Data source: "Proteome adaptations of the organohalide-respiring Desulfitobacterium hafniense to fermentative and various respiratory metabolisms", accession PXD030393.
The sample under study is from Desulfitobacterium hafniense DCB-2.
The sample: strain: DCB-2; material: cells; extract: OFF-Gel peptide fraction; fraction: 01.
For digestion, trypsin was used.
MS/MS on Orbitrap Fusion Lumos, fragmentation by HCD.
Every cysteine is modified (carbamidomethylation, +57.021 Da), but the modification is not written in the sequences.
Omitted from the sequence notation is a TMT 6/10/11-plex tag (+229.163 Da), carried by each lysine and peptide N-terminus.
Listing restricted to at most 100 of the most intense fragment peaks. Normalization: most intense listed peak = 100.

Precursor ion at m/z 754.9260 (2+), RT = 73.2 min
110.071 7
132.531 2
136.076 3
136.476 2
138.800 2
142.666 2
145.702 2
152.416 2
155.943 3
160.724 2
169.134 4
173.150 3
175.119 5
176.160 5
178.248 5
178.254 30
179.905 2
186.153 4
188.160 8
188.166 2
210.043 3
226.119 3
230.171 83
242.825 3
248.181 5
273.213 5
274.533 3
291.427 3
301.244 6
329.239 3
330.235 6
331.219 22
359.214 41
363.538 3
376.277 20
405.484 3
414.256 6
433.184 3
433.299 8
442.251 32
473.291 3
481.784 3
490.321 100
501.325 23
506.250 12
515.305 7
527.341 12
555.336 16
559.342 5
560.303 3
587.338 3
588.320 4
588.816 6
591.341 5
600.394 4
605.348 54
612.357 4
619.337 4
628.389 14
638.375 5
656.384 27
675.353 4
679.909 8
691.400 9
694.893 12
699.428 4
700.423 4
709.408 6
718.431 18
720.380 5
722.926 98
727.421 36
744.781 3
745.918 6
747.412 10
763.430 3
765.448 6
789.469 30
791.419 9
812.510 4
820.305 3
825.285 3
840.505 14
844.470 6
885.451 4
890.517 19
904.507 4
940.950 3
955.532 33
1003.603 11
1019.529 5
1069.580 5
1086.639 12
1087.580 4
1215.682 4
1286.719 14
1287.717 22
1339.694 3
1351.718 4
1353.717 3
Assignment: EM(ox)ITALN(deam)GGK
Chance of being right: 99%
PTMs: oxidation on M2 and deamidation on N7 | Formula: C59[13C]8H115N13[15N]2O21S | Theoretical neutral mass: 1507.8322 Da | Error: +3.5 ppm | Cleavages seen: 9 of 9 | Source protein: Methyl-accepting chemotaxis sensory transducer (Dhaf_2177, B8FSK0) | Position in protein: 348-357 | Taxon: Desulfitobacterium hafniense | Order not fixed by the main ion series: none
Fragment matches: 230.171: intact tag | 331.219: a1 | 359.214: b1 | 376.277: y1 | 433.299: y2 | 442.251: b2-CH4SO | 473.291: y3-NH3 | 490.321: y3 | 506.250: b2 | 555.336: b3-CH4SO | 587.338: y4-H2O | 588.320: y4-NH3 | 591.341: a3 | 605.348: y4 | 619.337: b3 | 656.384: b4-CH4SO | 718.431: y5 | 720.380: b4 | 722.926: p-CH4SO^2+ | 727.421: b5-CH4SO | 745.918: p-H2O^2+ | 763.430: a5 | 789.469: y6 | 791.419: b5 | 840.505: b6-CH4SO | 890.517: y7 | 904.507: b6 | 955.532: b7-CH4SO | 1003.603: y8 | 1019.529: b7 | 1069.580: b9-CH4SO | 1086.639: y9-CH4SO